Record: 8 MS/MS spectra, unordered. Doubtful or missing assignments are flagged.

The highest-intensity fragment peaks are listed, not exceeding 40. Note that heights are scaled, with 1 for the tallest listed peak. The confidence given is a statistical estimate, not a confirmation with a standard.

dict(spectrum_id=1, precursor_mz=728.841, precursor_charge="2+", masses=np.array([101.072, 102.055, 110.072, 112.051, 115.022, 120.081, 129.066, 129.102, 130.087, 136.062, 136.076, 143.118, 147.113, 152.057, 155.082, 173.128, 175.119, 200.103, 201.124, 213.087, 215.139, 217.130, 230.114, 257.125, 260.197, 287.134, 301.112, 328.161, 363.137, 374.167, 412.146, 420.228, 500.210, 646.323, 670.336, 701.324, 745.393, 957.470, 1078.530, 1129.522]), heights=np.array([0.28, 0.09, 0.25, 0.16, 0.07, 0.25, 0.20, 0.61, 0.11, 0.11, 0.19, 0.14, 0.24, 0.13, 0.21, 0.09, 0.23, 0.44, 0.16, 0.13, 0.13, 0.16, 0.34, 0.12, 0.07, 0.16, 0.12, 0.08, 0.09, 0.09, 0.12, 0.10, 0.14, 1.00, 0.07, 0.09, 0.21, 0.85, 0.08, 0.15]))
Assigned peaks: [(147.113, "y1"), (260.197, "y2"), (420.228, "y3"), (646.323, "y5"), (745.393, "y6"), (957.470, "y8"), (1129.522, "y10"), (129.066, "b2"), (200.103, "b3"), (328.161, "b4"), (500.210, "b6"), (129.102, "y1-H2O"), (130.087, "y1-NH3"), (101.072, "a2"), (213.087, "int DP"), (257.125, "int GAQ"), (301.112, "int QGD"), (102.055, "immonium E")]
Sequence: AGAQGDPDVPEC[Carbamidomethyl]LK, probability 99%
Modified residues: carbamidomethylation on C12 | Explained intensity: 60% | Source protein: E3 ubiquitin-protein ligase UBR4 (Ubr4, A2AN08)

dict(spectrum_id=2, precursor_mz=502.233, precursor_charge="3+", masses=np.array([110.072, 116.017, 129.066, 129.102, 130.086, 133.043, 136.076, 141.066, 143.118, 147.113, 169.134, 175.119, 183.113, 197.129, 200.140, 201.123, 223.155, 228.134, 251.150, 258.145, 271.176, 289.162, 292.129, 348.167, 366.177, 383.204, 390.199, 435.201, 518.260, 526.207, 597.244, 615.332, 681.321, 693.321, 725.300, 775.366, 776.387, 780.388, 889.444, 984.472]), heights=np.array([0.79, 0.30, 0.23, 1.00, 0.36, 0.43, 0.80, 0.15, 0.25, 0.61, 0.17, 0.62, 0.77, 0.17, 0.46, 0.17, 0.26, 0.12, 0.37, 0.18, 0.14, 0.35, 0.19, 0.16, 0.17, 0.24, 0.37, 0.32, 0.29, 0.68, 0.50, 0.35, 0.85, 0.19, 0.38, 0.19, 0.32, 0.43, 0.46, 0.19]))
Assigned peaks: [(147.113, "y1"), (390.199, "y3"), (518.260, "y4"), (681.321, "y5"), (780.388, "y6"), (251.150, "b2"), (366.177, "b3"), (526.207, "b4"), (597.244, "b5"), (725.300, "b6"), (129.102, "y1-H2O"), (130.086, "y1-NH3"), (258.145, "y2-H2O"), (348.167, "b3-H2O"), (223.155, "a2"), (200.140, "int QV-CO"), (228.134, "int QV"), (292.129, "int YQ"), (110.072, "immonium H"), (133.043, "immonium C(cam)"), (136.076, "immonium Y")]
Sequence: HIDC[Carbamidomethyl]AQVYQNEK, probability 99%
Modified residues: carbamidomethylation on C4 | Explained intensity: 63% | Source protein: Aldo-keto reductase family 1 member B1 (Akr1b1, P45376)

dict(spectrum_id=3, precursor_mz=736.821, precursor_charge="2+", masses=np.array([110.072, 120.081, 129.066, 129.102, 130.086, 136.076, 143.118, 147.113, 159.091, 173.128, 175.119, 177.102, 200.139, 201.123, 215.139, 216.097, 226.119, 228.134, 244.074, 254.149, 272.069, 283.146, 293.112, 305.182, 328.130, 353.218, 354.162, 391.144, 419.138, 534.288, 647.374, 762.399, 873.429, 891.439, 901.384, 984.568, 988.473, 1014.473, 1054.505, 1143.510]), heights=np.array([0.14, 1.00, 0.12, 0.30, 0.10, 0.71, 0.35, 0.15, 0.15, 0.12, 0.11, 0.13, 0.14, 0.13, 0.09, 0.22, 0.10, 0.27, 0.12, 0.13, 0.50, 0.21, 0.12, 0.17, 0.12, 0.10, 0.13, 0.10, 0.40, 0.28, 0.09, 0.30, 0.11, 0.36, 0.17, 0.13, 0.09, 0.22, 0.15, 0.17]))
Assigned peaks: [(147.113, "y1"), (305.182, "y3"), (534.288, "y5"), (647.374, "y6"), (762.399, "y7"), (891.439, "y8"), (1054.505, "y9"), (272.069, "b2"), (419.138, "b3"), (129.102, "y1-H2O"), (130.086, "y1-NH3"), (873.429, "y8-H2O"), (244.074, "a2"), (391.144, "a3"), (215.139, "int IT"), (293.112, "int YE"), (120.081, "immonium F"), (136.076, "immonium Y")]
Sequence: [Gln->pyro-Glu]-QC[Carbamidomethyl]FYEDITQGTK, probability 99%
Modified residues: cyclisation to pyroglutamate on the N-terminus and carbamidomethylation on C2 | Explained intensity: 60% | Source protein: Transmembrane emp24 domain-containing protein 7 (Tmed7, D3YZZ5)

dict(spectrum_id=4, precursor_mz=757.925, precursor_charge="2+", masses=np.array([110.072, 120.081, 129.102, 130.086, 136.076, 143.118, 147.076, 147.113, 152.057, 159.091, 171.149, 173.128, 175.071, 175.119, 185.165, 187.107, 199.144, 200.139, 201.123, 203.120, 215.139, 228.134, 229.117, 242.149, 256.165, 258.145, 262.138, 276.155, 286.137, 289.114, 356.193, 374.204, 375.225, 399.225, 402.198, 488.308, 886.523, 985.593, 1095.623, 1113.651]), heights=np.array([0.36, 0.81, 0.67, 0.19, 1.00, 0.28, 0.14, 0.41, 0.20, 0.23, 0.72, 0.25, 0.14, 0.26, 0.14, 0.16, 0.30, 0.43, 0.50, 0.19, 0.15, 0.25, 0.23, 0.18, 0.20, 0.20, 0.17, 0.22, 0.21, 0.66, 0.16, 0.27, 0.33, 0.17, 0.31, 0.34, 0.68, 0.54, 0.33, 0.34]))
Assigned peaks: [(147.113, "y1"), (276.155, "y2"), (375.225, "y3"), (488.308, "y4"), (886.523, "y8"), (985.593, "y9"), (1113.651, "y10"), (175.071, "b2"), (289.114, "b3"), (402.198, "b4"), (129.102, "y1-H2O"), (130.086, "y1-NH3"), (258.145, "y2-H2O"), (147.076, "a2"), (374.204, "a4"), (286.137, "int GDL"), (356.193, "int NIQ"), (399.225, "int GDLI")]
Sequence: SSNIQVGDLILVEK, probability 99%
Modified residues: none | Explained intensity: 45% | Source protein: Probable phospholipid-transporting ATPase IIA (Atp9a, O70228)

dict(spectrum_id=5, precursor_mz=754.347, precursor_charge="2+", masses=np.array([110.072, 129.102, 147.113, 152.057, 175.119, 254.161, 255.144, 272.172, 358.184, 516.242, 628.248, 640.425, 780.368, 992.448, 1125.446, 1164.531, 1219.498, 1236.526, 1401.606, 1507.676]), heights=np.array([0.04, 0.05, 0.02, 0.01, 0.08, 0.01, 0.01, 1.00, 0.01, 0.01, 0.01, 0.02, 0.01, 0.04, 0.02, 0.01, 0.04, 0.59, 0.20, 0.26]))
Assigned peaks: [(175.119, "y1"), (272.172, "y2"), (516.242, "y4"), (358.184, "b3"), (780.368, "b7"), (992.448, "b9"), (1236.526, "b11"), (254.161, "y2-H2O"), (255.144, "y2-NH3"), (1219.498, "b11-NH3"), (110.072, "immonium H")]
Sequence: NSRPSTHPDEDPR, probability 90%
Modified residues: none | Explained intensity: 75% | Source protein: BRISC complex subunit Abraxas 2 (Abraxas2, Q3TCJ1)

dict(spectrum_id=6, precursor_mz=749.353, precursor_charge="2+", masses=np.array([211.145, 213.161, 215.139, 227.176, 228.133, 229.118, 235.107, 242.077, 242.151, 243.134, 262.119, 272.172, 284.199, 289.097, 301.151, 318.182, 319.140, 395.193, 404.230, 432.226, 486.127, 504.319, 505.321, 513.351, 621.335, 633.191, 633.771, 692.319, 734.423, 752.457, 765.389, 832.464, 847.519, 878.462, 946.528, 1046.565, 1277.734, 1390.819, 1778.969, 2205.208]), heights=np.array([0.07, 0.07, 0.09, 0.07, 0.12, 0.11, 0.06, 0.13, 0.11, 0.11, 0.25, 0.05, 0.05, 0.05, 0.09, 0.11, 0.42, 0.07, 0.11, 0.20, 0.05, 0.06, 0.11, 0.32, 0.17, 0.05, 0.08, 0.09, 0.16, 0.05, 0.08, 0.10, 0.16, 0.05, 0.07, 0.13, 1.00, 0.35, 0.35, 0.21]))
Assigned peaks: -
Sequence: unidentified

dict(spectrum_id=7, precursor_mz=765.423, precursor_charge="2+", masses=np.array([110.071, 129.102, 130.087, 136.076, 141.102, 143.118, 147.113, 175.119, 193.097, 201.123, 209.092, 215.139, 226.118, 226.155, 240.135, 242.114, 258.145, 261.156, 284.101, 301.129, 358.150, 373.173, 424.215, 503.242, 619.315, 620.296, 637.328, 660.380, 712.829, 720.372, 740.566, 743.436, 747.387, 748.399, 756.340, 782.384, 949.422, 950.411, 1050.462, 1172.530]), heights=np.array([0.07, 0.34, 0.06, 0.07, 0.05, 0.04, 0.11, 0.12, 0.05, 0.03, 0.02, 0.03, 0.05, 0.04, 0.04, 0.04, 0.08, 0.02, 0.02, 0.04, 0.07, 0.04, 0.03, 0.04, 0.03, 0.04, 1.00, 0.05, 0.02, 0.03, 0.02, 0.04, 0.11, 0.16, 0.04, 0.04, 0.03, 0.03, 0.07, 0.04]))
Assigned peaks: -
Sequence: unassigned

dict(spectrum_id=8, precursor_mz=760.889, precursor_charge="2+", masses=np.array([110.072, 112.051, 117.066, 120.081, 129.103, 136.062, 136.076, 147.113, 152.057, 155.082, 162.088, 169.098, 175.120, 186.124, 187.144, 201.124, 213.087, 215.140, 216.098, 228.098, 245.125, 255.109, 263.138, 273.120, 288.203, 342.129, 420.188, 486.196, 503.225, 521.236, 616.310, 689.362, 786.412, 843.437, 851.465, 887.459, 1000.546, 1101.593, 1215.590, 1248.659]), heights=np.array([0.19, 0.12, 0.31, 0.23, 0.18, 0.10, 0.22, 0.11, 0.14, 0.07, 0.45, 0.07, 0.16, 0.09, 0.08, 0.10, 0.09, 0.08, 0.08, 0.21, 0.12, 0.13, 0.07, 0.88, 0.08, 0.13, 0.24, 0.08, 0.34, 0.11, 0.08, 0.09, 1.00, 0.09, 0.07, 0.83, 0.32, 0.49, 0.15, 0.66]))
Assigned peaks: -
Sequence: no peptide assigned

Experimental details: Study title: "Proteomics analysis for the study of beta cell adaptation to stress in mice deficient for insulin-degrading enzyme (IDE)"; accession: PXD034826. The material is from Mus musculus. The digest was prepared with trypsin. MS instrument: timsTOF. Fragment m/z values are singly charged equivalents where a charge could be assigned, and as recorded otherwise.